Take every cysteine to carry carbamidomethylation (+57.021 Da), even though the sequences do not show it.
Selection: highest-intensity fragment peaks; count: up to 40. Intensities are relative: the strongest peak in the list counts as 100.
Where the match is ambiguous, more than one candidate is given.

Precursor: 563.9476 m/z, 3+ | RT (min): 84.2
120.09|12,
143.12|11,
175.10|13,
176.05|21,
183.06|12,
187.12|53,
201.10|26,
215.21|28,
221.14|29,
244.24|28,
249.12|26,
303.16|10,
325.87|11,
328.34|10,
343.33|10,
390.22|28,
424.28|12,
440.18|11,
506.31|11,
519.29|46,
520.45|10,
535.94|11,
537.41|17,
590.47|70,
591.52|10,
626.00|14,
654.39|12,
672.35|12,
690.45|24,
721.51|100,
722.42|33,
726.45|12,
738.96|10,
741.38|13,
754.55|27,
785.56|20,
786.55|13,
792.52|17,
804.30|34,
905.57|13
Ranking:
1) FTPPDNLLAMAESGAR (confidence 0.99)
Mods: none; Theoretical neutral mass: 1688.8192 Da; Explained intensity: 51%; Cleavages seen: 9 of 15; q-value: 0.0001; Measured neutral mass: 1688.821 Da; Order not shown by the fragments: F1-T2, P3-N6, A9-M10, G14-A15
Peak annotations: {"y1": 175.10, "y3": 303.16, "y4": 390.22, "y5": 519.29, "y6": 590.47, "y8": 792.52, "y9": 905.57, "b2": 249.12, "b6": 672.35, "b7": 785.56, "b3-H2O": 328.34, "b6-H2O": 654.39, "a2": 221.14, "y7 or y14++": 721.51, "immonium F": 120.09, "y5 iso1": 520.45, "y6 iso1": 591.52, "b7 iso1": 786.55}

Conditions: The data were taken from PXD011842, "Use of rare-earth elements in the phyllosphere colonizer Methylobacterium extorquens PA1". This sample is of Methylorubrum extorquens PA1 origin. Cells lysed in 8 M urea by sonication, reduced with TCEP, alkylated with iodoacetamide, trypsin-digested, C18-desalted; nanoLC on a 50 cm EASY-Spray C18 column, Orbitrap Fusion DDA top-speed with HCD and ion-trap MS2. Sample details: strain: PA1; material: bacterial cells. The sample was digested using trypsin. Instrument = Orbitrap Fusion; fragmentation = HCD. Expect fragment mass errors of up to 0.5 m/z.